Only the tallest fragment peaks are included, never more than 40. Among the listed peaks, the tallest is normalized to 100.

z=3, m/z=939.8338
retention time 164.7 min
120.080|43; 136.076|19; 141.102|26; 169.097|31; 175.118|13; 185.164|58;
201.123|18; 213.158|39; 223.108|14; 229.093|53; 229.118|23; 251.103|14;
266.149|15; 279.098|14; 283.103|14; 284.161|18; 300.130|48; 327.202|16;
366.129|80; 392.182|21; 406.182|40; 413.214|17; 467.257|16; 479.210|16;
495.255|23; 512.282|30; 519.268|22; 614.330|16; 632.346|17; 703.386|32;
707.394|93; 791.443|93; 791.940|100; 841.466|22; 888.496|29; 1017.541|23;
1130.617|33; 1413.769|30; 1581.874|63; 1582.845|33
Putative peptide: VLNNAFSYDLVPAPSVIEK(+57.02)ALLAC(+57.02)R (confidence 90%)
Formula: C127H205N33O37S; Monoisotopic mass: 2816.4895 Da; Error: -3.5 ppm; Explained intensity: 88%; Bond coverage: 13 of 24; Source protein: Cytochrome c oxidase subunit 6, mitochondrial (DASC09_018970, A0AAV5QIE4); Residues whose order the peaks leave open: V1-L2, N4-A5, F6-V11, P12-A13, P14-V16, A23-C24
Fragment ions:
mz,ion
175.118,y1 +R
406.182,y3 +AC(+57.02)
519.268,y4 +L
632.346,y5 +L
703.386,y6 +A
888.496,y7 +K(+57.02)
1017.541,y8 +E
1130.617,y9 +I
1413.769,y12 +PSV
707.394,y12²⁺
1581.874,y14 +PA
791.443,y14²⁺
213.158,b2 +VL
327.202,b3 +N
512.282,b5 +NA
495.255,b5-NH3
185.164,a2
141.102,PA-CO internal
169.097,PA internal
201.123,DL-CO internal
223.108,SY-CO internal
229.093,NN internal
229.118,DL internal
251.103,SY internal
266.149,PAP internal
300.130,NNA internal
366.129,SYD internal
413.214,LNNA internal
479.210,SYDL internal
120.080,immonium F
136.076,immonium Y
791.940,y14²⁺ 13C

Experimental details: Organism of origin: Saccharomycopsis capsularis. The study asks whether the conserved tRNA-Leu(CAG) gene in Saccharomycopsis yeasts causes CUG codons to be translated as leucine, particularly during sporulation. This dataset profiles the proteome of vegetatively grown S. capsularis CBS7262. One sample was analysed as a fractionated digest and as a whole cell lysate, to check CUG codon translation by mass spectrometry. Conditions of this sample: strain: CBS7262; material: cells; time: vegetative growth, 3 days; medium: YPD agar. Protease: trypsin. Instrument: Q Exactive (fragmentation by HCD).